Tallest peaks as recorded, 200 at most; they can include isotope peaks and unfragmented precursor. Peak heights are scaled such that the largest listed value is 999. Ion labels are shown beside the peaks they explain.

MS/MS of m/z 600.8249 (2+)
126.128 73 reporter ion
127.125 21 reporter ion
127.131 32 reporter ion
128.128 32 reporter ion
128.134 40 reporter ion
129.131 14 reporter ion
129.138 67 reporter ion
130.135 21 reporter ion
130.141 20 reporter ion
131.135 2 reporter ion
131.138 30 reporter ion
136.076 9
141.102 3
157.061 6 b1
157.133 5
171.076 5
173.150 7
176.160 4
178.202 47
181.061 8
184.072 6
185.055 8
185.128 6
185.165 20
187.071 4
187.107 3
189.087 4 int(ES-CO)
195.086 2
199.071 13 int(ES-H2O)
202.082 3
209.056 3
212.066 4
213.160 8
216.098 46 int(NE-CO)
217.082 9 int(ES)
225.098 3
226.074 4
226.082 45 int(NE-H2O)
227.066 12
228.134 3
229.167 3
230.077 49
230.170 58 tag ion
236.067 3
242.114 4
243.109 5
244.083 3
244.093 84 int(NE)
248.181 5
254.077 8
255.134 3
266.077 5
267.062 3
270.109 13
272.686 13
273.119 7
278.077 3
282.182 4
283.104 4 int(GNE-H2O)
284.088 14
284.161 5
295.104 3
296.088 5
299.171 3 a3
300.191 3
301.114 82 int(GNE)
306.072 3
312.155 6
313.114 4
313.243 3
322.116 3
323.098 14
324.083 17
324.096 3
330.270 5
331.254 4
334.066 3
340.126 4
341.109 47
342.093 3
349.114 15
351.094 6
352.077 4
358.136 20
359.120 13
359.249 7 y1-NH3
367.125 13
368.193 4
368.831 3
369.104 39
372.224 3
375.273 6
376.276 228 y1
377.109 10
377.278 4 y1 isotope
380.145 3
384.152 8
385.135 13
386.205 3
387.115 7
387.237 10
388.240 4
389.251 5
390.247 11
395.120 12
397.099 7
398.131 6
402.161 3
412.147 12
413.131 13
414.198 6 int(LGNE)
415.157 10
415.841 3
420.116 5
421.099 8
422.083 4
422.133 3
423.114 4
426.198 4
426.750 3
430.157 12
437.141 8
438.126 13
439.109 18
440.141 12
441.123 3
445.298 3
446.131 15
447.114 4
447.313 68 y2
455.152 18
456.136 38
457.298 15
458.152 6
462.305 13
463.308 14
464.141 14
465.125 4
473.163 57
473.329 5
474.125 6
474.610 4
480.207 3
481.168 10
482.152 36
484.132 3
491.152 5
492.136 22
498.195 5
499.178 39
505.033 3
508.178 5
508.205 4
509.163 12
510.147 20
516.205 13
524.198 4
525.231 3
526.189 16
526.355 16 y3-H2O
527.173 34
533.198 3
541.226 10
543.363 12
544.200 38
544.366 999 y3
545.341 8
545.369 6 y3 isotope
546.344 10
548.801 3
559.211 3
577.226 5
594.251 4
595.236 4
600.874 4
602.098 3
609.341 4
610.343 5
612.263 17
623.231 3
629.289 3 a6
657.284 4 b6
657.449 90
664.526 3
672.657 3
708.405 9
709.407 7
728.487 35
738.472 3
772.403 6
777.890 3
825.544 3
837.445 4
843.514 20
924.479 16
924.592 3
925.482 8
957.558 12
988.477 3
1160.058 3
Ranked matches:
  [Acetyl]-NLGNESPAK[TMT6plex] (confidence 35%)
  [Acetyl]-NLGNESAPK[TMT6plex] (confidence 15%)
Neutral mass: 1199.635 Da

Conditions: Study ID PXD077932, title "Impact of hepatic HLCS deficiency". The sample was obtained from Mus musculus. Recorded for this sample: run type: fraction series; material: liver; genotype: Hlcs floxed; time: 24 h fasted; tmt mix: eGFP-injected control and iCre-injected Hlcs liver knockout; fraction: 13. Digest: trypsin. The peptide ions were fragmented by HCD; the mass spectrometer was Orbitrap Fusion Lumos.